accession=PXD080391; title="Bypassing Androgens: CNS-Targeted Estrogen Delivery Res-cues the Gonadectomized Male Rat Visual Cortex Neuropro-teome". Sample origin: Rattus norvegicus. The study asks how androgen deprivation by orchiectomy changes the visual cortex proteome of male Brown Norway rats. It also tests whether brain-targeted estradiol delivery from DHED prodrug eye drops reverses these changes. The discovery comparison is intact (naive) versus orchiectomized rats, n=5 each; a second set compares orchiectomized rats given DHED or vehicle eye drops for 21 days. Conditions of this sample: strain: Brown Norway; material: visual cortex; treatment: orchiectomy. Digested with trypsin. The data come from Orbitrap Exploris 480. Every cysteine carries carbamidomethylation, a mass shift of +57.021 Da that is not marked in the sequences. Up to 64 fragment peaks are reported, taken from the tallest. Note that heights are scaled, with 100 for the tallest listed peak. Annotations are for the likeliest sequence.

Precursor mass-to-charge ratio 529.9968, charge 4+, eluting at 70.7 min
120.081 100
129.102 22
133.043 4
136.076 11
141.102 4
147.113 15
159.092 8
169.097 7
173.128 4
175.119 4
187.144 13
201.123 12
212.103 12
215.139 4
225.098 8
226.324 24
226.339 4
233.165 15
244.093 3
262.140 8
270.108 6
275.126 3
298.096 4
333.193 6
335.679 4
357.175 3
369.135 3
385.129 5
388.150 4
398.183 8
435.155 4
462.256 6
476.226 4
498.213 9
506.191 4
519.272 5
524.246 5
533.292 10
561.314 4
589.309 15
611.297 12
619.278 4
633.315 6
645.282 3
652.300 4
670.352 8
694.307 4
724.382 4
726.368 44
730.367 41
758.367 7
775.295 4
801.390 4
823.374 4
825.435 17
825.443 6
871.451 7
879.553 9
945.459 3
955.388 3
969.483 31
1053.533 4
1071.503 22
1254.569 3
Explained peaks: y1 +K (147.113); y2 +W (333.193); y3 +W (519.272); y4 +N (633.315); y5 +P (730.367); b4 (476.226); b5 +I (589.309); b6 +H (726.368); b7 +V (825.435); b9 +MD (1071.503); b12 2+ +NSD (694.307); y1-H2O (129.102); y5-NH3 2+ (357.175); b11-H2O (1254.569); a5 (561.314); internal PN (212.103); internal PNW (398.183); immonium F (120.081); immonium W (159.092)
Candidate: RGDFIHVMDNSDPNWWK
Confidence: 0.99
Modifications: none
Explained intensity: 52%
Cleavages seen: 10 of 16
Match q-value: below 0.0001
Protein match: Growth factor receptor-bound protein 2 (Grb2, P62994)
Taxon: Rattus norvegicus
Observed mass: 2115.958 Da
Apparently also in the isolation window: FLSHCLLVTLACHHPGDFTPAMHASLDK [z=6] - y2 (262.140); y4 (462.256); y5 (533.292); b5 (645.282); y6 (670.352); b6 (758.367); y7 (801.390); b7 (871.451); y9 (969.483)